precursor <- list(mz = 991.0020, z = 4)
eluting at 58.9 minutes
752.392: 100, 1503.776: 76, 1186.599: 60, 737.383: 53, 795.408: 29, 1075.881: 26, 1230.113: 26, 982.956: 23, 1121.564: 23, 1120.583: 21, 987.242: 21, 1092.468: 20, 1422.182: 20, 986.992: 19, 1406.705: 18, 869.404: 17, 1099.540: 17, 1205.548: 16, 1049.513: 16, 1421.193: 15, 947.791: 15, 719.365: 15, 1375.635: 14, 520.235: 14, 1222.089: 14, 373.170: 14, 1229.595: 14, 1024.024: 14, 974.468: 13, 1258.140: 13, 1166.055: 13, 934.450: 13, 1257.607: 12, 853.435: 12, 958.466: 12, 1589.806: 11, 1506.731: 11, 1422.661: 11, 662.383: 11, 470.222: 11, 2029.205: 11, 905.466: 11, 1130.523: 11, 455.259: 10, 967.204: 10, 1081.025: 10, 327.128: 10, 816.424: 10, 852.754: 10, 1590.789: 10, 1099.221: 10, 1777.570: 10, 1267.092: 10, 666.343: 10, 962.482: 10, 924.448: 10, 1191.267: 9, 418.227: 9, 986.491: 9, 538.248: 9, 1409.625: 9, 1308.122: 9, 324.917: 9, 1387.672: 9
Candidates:
#1 TTSTFKAPASKPETAAPNDANGTAKPPFLSGENPFATVK [90%]
Elemental formula: C176H274N46O58; Bond coverage: 15 of 38; Protein: BAR/IMD domain-containing adapter protein 2-like 1 (BAIAP2L1, Q9UHR4); Residues: 458-496; Neutral mass: 3959.979 Da; Residues the ladder does not order: T1-F5, P8-A9, S10-K11, P12-T14, P17-N18, A20-K25, P27-L29, G31-N33, P34-K39
Peaks accounted for: {"y14++": 752.392, "y14+": 1503.776, "y23++": 1186.599, "b7+": 737.383, "b16++": 795.408, "b11+": 1120.583, "y13+": 1406.705, "y10+": 1049.513, "y28++": 1421.193, "y28+++": 947.791, "b7-H2O+": 719.365, "b5-H2O+": 520.235, "y24++": 1222.089, "b4-H2O+": 373.170, "b25++": 1229.595, "b10-H2O+": 974.468, "y25++": 1257.607, "b19++": 958.466, "b16+": 1589.806, "y6+": 662.383, "int. PETAA": 470.222, "b9+": 905.466, "int. PPFL": 455.259, "y21++": 1081.025, "int. PND": 327.128, "b8-H2O+": 816.424, "y33+++": 1099.221, "b6+": 666.343, "y9+": 962.482, "precursor-H2O++++": 986.491, "b5+": 538.248}

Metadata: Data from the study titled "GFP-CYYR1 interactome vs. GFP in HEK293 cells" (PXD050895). The sample was prepared from Homo sapiens. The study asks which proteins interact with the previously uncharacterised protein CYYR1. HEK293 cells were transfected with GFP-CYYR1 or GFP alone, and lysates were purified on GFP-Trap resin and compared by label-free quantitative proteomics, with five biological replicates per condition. Recorded for this sample: strain: HEK293; material: cell lysate; extract: GFP-Trap affinity pull-down. Proteolysis was carried out with trypsin. For these measurements the instrument was Q Exactive HF-X and fragmentation was done by HCD.